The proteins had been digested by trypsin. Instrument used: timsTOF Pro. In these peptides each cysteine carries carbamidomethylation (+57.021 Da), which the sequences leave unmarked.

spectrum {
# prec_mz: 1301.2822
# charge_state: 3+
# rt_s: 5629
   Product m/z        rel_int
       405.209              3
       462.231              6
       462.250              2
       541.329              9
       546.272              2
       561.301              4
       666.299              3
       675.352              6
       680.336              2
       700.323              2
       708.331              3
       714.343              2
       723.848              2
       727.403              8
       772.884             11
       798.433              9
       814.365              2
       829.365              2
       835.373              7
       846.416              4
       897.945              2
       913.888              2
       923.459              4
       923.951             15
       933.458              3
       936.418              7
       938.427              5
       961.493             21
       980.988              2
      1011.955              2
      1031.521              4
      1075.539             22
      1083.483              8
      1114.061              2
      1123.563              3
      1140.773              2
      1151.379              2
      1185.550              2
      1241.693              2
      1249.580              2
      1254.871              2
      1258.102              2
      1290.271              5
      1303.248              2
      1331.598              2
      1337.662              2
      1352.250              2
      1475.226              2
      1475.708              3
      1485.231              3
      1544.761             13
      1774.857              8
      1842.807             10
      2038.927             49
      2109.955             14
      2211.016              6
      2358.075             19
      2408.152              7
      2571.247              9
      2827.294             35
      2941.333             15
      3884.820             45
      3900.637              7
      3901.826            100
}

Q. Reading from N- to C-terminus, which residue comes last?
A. Lysine (K)

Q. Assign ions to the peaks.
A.
| m/z | ion |
|---|---|
| 405.209 | y4 |
| 462.231 | y5 |
| 541.329 | b5 |
| 561.301 | y6 |
| 666.299 | y12^2+ |
| 727.403 | b7 |
| 798.433 | b8 |
| 829.365 | y14^2+ |
| 835.373 | y8 |
| 936.418 | y9 |
| 961.493 | b9 |
| 1075.539 | b10 |
| 1083.483 | y10 |
| 1331.598 | y12 |
| 1544.761 | b15 |
| 1774.857 | b17-18 |
| 1842.807 | y17 |
| 2038.927 | y19 |
| 2109.955 | y20 |
| 2211.016 | y21 |
| 2358.075 | y22 |
| 2408.152 | b24 |
| 2571.247 | b25 |
| 2827.294 | y27 |
| 2941.333 | y28 |
| 3901.826 | parent |

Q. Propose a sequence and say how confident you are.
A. {"VITNIGEAYNPDTGVFTAPVGGAYYFTFTCNVGNSGK": "99%"}

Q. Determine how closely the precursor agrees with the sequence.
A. Theoretical m/z = 1301.2841, thus error = -1.5 ppm.

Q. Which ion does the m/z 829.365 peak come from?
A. m/z: 829.365 | Ion: y14^2+ | Description: the last 14 residues (YYFTFTCNVGNSGK), charge 2+

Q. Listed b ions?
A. b5, b7, b8, b9, b10, b15, b24 and b25.